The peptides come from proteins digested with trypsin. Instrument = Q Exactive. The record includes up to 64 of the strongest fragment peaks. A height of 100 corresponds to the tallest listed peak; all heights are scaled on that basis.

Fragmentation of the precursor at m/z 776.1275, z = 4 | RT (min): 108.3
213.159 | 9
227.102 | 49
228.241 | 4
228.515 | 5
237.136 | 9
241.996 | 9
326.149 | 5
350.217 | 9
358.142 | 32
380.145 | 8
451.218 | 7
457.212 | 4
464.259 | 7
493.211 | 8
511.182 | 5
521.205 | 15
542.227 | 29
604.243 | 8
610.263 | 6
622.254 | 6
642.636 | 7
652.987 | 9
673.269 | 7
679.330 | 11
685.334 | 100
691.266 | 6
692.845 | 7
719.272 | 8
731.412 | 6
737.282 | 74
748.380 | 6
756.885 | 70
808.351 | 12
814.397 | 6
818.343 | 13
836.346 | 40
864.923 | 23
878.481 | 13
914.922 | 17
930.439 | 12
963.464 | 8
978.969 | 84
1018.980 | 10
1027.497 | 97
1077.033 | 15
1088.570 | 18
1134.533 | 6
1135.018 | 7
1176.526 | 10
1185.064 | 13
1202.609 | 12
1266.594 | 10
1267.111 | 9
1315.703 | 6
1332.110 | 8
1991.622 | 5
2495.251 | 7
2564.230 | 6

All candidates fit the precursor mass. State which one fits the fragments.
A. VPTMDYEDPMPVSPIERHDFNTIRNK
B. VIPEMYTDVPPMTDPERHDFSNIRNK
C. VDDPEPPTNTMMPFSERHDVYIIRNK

It's B: VIPEMYTDVPPMTDPERHDFSNIRNK. Matched b and y fragment ions: 1 for A, 16 for B and 0 for C.

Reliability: 0.99
Interpreted peaks:
m/z 731.412: y6
m/z 878.481: y7
m/z 756.885: y12++
m/z 814.397: y13++
m/z 864.923: y14++
m/z 930.439: y15++
m/z 978.969: y16++
m/z 652.987: y16+++
m/z 1027.497: y17++
m/z 685.334: y17+++
m/z 1077.033: y18++
m/z 1134.533: y19++
m/z 1185.064: y20++
m/z 1266.594: y21++
m/z 1332.110: y22++
m/z 213.159: b2
m/z 748.380: y12-NH3++
m/z 1018.980: y17-NH3++
m/z 227.102: int PE
m/z 358.142: int PEM
m/z 380.145: int YTD
m/z 511.182: int MYTD
m/z 521.205: int PEMY
m/z 542.227: int PPMTD
m/z 622.254: int PEMYT
m/z 737.282: int PEMYTD